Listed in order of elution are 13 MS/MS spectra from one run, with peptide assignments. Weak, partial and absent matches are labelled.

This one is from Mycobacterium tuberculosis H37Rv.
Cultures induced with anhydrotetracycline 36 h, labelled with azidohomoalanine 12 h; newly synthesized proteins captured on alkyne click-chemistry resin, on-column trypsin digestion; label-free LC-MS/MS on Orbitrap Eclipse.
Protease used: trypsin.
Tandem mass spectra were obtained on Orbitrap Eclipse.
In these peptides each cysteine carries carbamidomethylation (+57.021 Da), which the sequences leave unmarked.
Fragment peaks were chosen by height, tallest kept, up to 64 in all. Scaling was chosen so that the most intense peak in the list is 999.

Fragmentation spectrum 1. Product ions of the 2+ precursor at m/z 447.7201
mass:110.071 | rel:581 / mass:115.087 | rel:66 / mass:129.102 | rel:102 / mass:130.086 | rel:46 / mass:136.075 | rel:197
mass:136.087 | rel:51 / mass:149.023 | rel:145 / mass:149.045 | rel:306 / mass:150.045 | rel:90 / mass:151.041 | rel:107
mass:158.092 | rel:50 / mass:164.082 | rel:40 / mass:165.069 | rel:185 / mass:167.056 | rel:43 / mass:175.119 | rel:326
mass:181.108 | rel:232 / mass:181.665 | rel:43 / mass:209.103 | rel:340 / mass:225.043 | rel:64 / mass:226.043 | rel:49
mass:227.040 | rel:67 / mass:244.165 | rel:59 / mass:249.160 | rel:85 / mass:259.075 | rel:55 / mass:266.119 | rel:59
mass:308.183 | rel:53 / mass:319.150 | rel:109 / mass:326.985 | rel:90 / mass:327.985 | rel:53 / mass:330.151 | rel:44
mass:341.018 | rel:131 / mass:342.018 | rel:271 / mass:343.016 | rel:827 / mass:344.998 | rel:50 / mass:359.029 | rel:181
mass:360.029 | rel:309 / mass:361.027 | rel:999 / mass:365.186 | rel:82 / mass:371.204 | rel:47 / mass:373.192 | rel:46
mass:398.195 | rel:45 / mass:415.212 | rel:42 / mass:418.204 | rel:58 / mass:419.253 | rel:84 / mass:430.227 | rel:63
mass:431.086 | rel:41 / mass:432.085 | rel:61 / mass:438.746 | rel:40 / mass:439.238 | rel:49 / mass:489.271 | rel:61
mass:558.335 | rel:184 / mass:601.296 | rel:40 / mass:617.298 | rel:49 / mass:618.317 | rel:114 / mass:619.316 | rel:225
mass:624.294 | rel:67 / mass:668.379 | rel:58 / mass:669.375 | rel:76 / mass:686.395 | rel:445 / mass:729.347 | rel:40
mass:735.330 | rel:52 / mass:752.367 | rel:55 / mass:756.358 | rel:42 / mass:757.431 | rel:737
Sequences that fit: {"EFELNSR": "55%"}
Measured neutral mass: 893.426 Da
Peak identities:
- 158.092: y1-NH3
- 175.119: y1
- 489.271: y4
- 601.296: y5-NH3
- 618.317: y5

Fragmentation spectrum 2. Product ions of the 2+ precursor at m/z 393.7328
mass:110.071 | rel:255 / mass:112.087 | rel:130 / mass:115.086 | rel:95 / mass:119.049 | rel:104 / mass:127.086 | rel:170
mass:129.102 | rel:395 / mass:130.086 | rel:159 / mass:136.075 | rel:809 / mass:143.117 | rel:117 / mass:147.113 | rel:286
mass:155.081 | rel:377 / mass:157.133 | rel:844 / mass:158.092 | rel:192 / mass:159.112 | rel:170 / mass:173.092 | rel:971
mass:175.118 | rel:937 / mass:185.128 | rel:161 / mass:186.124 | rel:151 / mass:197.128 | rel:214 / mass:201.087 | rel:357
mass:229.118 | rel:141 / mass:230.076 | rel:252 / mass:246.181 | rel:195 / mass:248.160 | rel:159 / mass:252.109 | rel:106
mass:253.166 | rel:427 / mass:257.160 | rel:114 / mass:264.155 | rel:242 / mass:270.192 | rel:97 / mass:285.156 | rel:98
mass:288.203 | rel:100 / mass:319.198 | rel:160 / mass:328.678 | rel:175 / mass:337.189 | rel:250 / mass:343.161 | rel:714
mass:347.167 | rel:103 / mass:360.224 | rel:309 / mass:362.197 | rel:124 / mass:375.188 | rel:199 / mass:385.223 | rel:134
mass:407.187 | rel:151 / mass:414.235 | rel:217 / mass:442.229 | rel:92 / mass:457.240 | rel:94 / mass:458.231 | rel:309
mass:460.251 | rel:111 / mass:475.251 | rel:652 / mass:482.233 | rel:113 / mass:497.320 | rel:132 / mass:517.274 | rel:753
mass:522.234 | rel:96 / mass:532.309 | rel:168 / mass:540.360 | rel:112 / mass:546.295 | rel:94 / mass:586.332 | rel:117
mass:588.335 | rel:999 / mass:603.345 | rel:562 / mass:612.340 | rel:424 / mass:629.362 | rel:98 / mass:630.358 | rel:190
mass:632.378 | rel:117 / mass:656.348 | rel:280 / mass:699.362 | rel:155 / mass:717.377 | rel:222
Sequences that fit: {"LRGLGDR": "95%"}
Precursor mass error: +0.3 ppm; Matched intensity: 28%; Protein: Integration host factor (mihF, P71658); Protein positions: 87-93; Measured neutral mass: 785.451 Da
Peak identities:
- 112.087: R-NH3 immonium
- 158.092: y1-NH3
- 175.118: y1
- 253.166: b2-NH3
- 270.192: b2
- 328.678: y6-NH3²⁺
- 337.189: y6²⁺
- 343.161: int GLGD
- 347.167: y3
- 385.223: precursor-NH3²⁺
- 460.251: y4
- 497.320: b5
- 517.274: y5
- 612.340: b6
- 656.348: y6-NH3
Likely interfering peptide: AEIDNVK (2+, m/z 394.71): y1 147.113, b2 201.087, y2 246.181, y3 360.224, y4 475.251, y5 588.335, y6 717.377

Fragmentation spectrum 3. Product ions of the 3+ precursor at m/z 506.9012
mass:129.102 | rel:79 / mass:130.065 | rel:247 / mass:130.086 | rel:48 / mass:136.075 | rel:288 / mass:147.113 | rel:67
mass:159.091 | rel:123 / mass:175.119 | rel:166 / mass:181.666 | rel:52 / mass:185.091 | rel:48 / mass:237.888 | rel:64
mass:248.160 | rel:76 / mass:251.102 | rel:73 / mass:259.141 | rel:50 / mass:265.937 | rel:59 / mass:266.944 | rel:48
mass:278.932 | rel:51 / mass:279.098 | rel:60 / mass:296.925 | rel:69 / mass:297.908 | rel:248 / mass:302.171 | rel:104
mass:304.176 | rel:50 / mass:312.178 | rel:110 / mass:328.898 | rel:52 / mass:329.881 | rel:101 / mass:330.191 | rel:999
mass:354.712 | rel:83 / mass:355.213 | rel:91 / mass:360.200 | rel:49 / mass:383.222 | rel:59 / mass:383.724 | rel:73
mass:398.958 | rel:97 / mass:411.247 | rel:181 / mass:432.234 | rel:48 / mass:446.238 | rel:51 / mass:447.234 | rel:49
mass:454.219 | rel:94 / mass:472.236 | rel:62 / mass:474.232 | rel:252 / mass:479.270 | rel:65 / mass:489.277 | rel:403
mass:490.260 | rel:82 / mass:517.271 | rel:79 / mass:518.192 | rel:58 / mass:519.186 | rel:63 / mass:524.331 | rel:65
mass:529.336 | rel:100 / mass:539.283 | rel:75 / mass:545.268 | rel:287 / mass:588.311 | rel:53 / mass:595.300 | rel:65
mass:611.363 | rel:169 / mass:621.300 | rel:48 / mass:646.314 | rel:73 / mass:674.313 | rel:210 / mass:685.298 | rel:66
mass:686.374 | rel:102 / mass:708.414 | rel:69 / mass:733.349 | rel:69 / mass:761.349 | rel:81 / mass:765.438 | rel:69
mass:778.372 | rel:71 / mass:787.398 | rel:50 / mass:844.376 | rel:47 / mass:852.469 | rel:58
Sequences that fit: unassigned
Measured neutral mass: 1517.682 Da

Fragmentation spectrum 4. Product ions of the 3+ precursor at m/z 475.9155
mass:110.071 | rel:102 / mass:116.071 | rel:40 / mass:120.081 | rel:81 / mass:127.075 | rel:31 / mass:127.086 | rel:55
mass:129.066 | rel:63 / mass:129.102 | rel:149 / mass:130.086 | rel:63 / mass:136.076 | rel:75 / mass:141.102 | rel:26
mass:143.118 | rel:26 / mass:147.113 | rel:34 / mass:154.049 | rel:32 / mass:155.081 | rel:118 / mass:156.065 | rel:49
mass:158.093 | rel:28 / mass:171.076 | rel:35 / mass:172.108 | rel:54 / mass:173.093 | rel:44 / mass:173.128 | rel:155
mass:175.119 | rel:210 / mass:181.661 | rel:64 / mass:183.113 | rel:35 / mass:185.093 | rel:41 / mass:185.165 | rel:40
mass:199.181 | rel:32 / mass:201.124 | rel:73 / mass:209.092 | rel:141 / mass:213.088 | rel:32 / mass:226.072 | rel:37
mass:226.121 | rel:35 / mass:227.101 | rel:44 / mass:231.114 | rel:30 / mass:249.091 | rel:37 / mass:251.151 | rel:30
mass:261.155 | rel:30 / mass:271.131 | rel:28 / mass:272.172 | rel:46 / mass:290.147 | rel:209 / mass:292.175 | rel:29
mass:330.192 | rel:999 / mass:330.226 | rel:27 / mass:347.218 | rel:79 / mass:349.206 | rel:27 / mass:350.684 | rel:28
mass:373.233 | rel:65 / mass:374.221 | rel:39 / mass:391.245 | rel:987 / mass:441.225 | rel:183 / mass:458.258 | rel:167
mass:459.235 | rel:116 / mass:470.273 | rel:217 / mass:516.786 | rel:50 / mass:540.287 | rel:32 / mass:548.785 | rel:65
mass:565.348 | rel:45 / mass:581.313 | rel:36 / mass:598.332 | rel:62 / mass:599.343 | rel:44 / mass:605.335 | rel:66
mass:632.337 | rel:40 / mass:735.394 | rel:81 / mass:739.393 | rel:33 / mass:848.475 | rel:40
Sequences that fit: unassigned
Measured neutral mass: 1424.725 Da

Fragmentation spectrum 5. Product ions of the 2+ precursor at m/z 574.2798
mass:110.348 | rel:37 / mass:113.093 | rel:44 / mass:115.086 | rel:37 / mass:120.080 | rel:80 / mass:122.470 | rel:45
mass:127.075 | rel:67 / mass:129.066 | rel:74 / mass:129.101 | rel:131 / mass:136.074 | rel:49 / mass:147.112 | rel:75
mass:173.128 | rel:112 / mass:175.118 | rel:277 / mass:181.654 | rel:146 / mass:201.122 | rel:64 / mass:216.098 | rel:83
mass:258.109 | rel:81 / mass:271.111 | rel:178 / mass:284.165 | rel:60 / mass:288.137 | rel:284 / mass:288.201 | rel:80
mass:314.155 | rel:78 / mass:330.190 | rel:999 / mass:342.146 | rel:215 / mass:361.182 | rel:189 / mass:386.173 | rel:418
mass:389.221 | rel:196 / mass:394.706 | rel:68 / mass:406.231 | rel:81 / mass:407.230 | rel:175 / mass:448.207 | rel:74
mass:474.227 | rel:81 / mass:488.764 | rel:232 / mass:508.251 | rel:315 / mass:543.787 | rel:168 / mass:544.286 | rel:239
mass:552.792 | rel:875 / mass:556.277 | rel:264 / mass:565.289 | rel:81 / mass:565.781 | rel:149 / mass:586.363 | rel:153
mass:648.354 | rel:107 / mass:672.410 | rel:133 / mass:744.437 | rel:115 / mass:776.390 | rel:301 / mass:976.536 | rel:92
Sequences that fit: no reliable match
Measured neutral mass: 1146.545 Da

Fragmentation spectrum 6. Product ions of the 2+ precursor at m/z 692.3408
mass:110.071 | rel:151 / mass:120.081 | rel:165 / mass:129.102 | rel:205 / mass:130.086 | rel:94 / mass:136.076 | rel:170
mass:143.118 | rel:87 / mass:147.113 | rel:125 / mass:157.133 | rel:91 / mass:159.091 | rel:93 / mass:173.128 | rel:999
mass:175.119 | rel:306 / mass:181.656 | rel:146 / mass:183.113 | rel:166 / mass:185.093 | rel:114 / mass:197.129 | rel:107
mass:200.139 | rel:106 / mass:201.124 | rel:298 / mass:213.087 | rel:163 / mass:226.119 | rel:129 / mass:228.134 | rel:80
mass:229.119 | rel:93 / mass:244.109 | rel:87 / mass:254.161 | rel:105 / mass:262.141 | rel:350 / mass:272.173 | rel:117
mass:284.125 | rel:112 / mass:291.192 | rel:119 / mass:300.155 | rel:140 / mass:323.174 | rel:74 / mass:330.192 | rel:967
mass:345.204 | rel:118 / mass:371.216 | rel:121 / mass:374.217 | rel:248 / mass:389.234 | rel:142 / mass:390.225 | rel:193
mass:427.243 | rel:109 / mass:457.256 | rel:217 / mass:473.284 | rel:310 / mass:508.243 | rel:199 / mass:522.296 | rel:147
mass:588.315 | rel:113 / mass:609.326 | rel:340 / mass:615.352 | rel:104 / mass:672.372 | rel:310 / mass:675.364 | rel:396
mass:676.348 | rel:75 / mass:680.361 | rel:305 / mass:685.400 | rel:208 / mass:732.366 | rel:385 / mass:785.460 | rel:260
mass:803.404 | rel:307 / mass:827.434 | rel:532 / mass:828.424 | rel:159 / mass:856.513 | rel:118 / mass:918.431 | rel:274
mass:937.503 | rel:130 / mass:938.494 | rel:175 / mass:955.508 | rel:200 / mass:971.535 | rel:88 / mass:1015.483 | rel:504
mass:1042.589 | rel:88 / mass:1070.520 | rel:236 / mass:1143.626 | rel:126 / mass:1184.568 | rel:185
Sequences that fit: unassigned
Measured neutral mass: 1382.667 Da
Some peaks fit a peptide that may have been co-isolated: GWGSTMVLTEPDAGSDVGAAR (3+, m/z 692.99): y1 175.119, b2 244.109, y4 374.217, y5 473.284, y8 732.366, y9 803.404, y10 918.431, y11 1015.483

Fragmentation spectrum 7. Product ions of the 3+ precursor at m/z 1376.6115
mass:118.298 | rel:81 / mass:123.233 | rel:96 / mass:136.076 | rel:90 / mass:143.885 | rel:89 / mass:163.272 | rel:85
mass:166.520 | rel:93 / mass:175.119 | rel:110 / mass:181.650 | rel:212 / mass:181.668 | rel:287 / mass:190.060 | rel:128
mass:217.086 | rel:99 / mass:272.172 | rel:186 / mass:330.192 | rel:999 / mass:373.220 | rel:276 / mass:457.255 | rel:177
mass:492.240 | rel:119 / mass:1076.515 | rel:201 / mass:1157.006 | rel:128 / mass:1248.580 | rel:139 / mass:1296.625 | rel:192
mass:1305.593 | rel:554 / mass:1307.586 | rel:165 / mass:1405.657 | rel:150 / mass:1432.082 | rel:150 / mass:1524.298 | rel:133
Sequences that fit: unknown
Measured neutral mass: 4126.813 Da

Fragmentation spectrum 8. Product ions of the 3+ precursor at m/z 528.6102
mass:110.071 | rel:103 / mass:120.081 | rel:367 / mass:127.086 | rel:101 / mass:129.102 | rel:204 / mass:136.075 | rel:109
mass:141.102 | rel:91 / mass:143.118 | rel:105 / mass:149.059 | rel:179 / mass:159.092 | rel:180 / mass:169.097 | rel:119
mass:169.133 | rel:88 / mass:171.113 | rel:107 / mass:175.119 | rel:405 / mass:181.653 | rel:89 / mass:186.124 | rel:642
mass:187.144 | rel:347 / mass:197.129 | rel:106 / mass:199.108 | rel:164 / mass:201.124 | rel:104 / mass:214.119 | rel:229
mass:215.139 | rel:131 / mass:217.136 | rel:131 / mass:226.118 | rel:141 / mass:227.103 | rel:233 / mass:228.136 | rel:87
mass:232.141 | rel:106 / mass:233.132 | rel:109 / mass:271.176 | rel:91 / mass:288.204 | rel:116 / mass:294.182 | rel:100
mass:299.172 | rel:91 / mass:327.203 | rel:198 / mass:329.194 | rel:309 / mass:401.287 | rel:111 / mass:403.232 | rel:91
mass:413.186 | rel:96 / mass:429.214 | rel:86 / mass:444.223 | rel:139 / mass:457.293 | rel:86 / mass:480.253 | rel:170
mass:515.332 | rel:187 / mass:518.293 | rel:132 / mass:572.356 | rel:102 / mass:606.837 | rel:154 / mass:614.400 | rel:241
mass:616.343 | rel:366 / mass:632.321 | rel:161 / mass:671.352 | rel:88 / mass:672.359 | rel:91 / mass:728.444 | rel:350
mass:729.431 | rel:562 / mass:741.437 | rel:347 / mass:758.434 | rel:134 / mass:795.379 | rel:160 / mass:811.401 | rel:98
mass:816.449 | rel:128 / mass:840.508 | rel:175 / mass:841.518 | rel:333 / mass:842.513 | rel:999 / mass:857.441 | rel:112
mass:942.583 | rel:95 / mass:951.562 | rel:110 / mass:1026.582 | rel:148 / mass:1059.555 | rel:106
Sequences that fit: not identified
Measured neutral mass: 1582.809 Da

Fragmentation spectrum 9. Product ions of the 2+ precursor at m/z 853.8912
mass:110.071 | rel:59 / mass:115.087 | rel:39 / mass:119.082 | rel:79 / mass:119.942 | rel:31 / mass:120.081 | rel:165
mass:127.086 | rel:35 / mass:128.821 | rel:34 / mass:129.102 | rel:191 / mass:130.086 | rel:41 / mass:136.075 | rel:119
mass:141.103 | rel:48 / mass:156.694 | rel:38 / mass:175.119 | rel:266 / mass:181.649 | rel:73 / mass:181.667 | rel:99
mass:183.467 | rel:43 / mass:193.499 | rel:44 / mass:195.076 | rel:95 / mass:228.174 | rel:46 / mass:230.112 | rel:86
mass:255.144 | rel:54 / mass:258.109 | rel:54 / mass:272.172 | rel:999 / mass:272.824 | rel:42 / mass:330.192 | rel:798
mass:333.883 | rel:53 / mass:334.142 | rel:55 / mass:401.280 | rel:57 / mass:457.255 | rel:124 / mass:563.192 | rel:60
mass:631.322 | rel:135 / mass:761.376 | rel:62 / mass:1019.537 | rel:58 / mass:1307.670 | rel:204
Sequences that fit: no confident match
Measured neutral mass: 1705.768 Da

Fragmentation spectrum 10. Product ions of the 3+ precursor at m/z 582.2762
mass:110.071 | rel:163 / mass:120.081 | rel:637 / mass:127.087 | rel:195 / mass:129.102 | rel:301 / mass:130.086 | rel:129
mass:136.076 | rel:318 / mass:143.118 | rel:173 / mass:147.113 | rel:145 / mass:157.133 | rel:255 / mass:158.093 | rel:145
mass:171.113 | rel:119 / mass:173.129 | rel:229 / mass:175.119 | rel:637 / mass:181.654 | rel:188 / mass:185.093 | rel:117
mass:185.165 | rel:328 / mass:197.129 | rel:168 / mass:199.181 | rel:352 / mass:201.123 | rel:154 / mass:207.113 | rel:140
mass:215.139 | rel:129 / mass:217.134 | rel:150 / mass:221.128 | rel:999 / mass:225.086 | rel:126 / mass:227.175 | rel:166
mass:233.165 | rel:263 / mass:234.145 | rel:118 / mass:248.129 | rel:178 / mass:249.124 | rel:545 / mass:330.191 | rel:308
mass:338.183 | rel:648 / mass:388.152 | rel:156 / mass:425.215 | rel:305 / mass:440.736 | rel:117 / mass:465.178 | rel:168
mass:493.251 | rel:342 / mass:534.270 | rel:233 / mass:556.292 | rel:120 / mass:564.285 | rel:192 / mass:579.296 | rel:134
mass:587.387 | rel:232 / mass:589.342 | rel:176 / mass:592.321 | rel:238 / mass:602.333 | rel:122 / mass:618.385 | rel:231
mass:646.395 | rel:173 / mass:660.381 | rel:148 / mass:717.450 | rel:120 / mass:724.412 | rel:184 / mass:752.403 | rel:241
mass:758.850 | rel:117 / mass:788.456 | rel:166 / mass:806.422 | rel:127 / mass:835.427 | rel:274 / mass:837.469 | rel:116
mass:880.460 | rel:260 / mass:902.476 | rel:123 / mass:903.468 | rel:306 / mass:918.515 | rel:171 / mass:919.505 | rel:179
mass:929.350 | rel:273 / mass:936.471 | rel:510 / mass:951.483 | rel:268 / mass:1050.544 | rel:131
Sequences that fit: unknown
Measured neutral mass: 1743.807 Da

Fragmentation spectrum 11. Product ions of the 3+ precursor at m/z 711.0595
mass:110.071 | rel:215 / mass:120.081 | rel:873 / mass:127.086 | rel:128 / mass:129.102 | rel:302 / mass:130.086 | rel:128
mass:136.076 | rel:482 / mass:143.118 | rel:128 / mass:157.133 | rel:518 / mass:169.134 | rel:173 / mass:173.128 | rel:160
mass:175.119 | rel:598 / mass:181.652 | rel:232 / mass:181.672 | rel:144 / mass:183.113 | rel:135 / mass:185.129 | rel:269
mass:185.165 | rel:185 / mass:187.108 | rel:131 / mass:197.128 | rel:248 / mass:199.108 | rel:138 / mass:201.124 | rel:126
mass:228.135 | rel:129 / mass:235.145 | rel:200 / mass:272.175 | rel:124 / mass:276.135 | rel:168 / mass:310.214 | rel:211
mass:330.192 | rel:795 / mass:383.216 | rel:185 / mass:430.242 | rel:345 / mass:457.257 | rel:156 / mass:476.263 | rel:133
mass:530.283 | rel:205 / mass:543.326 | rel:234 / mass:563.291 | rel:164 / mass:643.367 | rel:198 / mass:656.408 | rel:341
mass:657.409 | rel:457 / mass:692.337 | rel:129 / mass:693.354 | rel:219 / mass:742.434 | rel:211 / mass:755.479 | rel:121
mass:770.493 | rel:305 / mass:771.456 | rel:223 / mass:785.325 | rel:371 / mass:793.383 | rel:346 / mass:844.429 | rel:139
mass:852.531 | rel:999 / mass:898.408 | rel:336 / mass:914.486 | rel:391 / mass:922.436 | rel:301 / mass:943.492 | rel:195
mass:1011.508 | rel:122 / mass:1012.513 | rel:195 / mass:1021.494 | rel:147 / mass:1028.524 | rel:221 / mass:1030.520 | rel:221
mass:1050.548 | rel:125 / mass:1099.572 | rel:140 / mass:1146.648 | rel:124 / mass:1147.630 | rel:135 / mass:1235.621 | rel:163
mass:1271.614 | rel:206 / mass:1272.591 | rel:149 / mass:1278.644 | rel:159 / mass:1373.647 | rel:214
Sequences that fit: unidentified
Measured neutral mass: 2130.157 Da
Some peaks fit a peptide that may have been co-isolated: AGHFENEIITVETESGPFR (3+, m/z 711.68): y1 175.119, y4 476.263, y5 563.291, y6 692.337, b7 785.325, y7 793.383, b8 898.408, y9 1021.494, y11 1235.621

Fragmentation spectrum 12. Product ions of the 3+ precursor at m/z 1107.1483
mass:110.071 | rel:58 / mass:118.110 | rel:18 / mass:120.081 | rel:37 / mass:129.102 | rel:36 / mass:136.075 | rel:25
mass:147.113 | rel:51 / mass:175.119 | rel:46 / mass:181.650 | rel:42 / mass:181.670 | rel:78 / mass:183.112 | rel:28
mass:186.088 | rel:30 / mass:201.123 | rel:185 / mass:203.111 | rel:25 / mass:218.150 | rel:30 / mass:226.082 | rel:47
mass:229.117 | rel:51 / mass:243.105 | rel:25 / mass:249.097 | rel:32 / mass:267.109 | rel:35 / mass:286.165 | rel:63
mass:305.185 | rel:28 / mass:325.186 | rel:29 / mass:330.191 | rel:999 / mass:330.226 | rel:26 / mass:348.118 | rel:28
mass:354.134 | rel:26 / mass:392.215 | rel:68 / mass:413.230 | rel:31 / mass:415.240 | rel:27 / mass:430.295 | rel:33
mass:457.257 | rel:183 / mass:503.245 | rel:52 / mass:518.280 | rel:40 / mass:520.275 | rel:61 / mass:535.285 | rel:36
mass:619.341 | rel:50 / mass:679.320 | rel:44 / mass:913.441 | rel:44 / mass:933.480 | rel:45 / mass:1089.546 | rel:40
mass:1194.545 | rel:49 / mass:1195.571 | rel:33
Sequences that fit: unidentified
Measured neutral mass: 3318.423 Da

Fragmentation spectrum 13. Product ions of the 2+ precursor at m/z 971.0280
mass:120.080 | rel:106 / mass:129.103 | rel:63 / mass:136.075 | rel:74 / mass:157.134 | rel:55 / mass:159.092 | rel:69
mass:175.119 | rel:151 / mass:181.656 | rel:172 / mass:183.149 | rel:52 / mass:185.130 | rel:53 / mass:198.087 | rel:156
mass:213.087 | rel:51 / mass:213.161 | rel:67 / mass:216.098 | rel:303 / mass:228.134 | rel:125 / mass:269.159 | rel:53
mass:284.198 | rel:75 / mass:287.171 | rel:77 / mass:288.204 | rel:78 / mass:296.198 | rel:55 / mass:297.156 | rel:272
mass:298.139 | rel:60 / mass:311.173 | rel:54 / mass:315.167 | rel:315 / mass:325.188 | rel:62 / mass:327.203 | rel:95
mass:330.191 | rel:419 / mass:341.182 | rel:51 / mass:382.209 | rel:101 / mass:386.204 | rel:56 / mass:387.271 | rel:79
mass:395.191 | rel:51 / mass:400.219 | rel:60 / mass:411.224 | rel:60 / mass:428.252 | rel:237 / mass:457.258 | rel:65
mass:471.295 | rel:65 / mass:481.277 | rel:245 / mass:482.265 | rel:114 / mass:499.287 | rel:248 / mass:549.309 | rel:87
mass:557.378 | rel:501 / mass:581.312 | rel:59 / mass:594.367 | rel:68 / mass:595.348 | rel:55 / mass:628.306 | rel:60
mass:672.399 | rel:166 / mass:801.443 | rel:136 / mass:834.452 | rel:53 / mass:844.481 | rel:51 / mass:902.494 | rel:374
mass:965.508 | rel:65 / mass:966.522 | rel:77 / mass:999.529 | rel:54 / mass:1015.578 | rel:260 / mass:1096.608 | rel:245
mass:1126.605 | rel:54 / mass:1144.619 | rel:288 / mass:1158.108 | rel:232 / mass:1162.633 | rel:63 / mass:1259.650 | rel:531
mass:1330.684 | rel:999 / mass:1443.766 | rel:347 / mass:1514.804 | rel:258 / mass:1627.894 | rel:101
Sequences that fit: not identified
Measured neutral mass: 1940.041 Da
Some peaks fit a peptide that may have been co-isolated: NTVLAIADELTEDGLVLR (2+, m/z 971.53): y1 175.119, b2 216.098, y2 288.204, b3 315.167, y3 387.271, b4 428.252, b5 499.287, y5 557.378, y7 801.443, y8 902.494, y9 1015.578, y10 1144.619, y11 1259.650, y12 1330.684, y13 1443.766, y14 1514.804, y15 1627.894